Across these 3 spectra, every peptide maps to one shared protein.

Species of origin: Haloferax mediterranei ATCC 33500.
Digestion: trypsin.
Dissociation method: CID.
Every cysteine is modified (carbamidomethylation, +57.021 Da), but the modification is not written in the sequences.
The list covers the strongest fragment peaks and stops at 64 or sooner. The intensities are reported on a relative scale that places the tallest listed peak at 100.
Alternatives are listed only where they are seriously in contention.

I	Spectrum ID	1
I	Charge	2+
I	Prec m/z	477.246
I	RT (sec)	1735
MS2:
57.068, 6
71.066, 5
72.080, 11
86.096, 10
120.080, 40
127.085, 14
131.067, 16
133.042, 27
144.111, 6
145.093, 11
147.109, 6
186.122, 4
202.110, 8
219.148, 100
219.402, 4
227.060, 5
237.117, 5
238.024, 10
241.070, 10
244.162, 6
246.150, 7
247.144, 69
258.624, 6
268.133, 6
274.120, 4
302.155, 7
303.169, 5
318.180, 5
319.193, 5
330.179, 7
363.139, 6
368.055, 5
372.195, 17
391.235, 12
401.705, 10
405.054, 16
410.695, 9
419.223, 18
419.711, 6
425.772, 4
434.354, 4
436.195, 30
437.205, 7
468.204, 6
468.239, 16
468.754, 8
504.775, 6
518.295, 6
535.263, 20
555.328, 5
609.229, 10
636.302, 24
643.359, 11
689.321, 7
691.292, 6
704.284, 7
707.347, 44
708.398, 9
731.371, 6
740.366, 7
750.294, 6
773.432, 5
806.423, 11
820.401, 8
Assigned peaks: 436.20 y4; 535.26 y5; 268.13 y5++; 636.30 y6; 707.35 y7; 806.42 y8; 247.14 b2; 318.18 b3; 419.22 b4; 518.30 b5; 372.20 y4-CH4SO; 219.15 a2; 391.24 a4; 468.24 precursor-H2O++; 72.08 imm(V); 120.08 imm(F)
Top candidate: FVATVGGM[+15.9949]R (99%)

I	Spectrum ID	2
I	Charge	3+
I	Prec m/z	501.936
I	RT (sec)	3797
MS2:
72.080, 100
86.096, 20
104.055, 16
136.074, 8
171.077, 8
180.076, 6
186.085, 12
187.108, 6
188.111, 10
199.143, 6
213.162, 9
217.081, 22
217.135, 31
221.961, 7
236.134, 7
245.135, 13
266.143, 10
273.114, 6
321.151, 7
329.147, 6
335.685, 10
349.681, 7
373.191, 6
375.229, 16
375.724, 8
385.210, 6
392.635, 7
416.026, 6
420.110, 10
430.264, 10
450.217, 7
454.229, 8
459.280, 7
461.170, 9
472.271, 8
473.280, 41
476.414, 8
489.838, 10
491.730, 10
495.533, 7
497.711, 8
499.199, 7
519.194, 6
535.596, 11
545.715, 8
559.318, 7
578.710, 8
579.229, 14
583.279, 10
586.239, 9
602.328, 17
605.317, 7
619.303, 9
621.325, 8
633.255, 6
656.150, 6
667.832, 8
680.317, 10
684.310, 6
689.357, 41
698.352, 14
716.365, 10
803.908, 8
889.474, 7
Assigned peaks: 473.28 y4; 602.33 y5; 689.36 y6; 889.47 y8; 245.14 b2; 373.19 b4; 716.37 b7; 621.33 y12-H2O++; 698.35 b7-H2O; 217.14 a2; 187.11 VS internal; 217.08 SE internal; 72.08 imm(V); 86.10 imm(L/I); 104.06 imm(M)
Top candidate: MIAGLETVSEGQIR (90%)

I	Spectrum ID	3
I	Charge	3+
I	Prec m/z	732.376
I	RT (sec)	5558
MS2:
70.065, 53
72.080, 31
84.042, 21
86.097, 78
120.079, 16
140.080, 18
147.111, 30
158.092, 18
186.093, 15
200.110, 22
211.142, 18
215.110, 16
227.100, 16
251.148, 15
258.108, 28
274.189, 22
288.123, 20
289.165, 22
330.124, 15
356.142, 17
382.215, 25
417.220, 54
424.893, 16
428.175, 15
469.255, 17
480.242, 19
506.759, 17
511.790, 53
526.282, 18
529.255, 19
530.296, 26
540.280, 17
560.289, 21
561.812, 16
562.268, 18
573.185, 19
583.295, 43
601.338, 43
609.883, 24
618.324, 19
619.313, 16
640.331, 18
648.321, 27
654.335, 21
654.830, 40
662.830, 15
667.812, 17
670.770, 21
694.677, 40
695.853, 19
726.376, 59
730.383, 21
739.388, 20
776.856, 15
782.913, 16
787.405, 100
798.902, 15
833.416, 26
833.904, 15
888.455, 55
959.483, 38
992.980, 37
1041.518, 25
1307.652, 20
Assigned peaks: 289.17 y2; 417.22 y3; 530.30 y4; 601.34 y5; 730.38 y6; 787.41 y7; 888.46 y8; 959.48 y9; 480.24 y9++; 619.31 y17+++; 992.98 y18++; 1041.52 y19++; 694.68 y19+++; 211.14 b2; 583.30 b10++; 1307.65 b12; 654.34 b12++; 833.42 b16++; 158.09 y1-NH3; 506.76 y10-H2O++; 695.85 b13-H2O++; 726.38 precursor-H2O+++; 227.10 PE internal; 251.15 IH internal; 258.11 DAA internal; 356.14 PEE internal; 70.07 imm(P); 86.10 imm(L/I); 120.08 imm(F)
Top candidate: LPEEAIHLFDAATGEALQNR (99%)

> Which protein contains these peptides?
ABC-type D-xylose/L-arabinose transporter (ugpC3, I3R8K3).

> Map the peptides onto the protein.
MIAGLETVSEGQIR (52-65), FVATVGGMR (326-334), LPEEAIHLFDAATGEALQNR (346-365).

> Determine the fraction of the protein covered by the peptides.
That is 43 of 379 residues, so 11%.